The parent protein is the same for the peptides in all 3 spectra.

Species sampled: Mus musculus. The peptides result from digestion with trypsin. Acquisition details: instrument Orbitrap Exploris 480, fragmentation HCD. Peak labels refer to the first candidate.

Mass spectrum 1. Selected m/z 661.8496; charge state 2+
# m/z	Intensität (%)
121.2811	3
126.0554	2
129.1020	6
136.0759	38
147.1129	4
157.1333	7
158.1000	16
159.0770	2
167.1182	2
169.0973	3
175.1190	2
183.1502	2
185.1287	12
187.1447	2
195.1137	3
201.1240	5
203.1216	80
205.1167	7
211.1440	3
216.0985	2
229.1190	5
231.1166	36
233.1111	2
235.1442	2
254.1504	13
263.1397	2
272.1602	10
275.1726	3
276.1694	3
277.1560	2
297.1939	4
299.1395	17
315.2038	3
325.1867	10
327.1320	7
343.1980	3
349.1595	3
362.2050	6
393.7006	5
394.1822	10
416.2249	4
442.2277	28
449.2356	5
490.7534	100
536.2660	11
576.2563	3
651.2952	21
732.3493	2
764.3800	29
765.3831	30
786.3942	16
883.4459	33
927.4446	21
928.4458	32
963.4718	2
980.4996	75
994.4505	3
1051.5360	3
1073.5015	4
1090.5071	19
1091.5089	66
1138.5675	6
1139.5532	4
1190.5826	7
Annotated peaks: 175.1190 y1 | 416.2249 y4 | 576.2563 y5 | 786.3942 y7 | 393.7006 y7++ | 883.4459 y8 | 442.2277 y8++ | 980.4996 y9 | 490.7534 y9++ | 1051.5360 y10 | 1138.5675 y11 | 185.1287 b2 | 272.1602 b3 | 343.1980 b4 | 963.4718 y9-NH3 | 167.1182 b2-H2O | 254.1504 b3-H2O | 325.1867 b4-H2O | 157.1333 a2 | 315.2038 a4
Peptide: LASAPPPLC(cam)PSGR
Posterior probability: 0.99

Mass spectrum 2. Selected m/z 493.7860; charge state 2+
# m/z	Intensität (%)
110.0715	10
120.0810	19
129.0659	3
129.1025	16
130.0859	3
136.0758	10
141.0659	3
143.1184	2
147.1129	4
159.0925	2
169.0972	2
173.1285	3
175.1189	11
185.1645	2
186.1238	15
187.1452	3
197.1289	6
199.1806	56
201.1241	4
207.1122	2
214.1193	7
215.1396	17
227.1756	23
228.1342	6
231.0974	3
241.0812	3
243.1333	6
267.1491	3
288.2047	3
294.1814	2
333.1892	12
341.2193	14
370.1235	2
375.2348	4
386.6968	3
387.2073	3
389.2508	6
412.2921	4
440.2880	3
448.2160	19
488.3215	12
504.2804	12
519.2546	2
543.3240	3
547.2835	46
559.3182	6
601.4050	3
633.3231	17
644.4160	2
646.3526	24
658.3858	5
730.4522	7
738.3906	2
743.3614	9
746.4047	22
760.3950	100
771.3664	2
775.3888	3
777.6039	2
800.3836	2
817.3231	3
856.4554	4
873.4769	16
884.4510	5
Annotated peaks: 175.1189 y1 | 333.1892 y3 | 448.2160 y4 | 547.2835 y5 | 646.3526 y6 | 760.3950 y7 | 873.4769 y8 | 227.1756 b2 | 341.2193 b3 | 440.2880 b4 | 856.4554 y8-NH3 | 199.1806 a2 | 412.2921 a4 | 186.1238 internal NV-CO | 214.1193 internal NV | 228.1342 internal LN
Peptide: LLNVVDSAR
Posterior probability: 0.99

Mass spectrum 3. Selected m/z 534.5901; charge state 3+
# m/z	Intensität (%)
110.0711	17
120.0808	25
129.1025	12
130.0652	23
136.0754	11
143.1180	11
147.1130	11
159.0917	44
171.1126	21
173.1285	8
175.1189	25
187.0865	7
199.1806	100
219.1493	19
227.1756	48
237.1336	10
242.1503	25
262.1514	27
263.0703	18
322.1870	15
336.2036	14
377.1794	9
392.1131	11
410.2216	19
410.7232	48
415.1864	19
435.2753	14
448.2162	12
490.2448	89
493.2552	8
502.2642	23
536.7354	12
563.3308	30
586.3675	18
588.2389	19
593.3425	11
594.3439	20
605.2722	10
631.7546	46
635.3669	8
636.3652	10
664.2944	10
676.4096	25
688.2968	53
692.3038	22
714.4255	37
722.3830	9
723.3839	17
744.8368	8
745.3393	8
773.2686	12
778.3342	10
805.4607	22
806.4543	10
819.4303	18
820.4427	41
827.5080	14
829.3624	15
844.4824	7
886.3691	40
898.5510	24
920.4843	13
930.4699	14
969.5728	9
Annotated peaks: 175.1189 y1 | 490.2448 y4 | 605.2722 y5 | 692.3038 y6 | 829.3624 y7 | 415.1864 y7++ | 536.7354 y9++ | 588.2389 y10++ | 631.7546 y11++ | 688.2968 y12++ | 744.8368 y13++ | 227.1756 b2 | 199.1806 a2 | 110.0711 Imm-H | 159.0917 Imm-W | 745.3393 y13++ isotope
Peptide: LLISCWGHSDPSMR
Posterior probability: 0.99

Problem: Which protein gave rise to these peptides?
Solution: 5'-3' exonuclease PLD3 (Pld3, O35405).

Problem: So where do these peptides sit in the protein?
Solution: LASAPPPLCPSGR (290-302), LLNVVDSAR (309-317), LLISCWGHSDPSMR (360-373).

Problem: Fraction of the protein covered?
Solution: Sequence coverage is 7% (36 of 488 residues).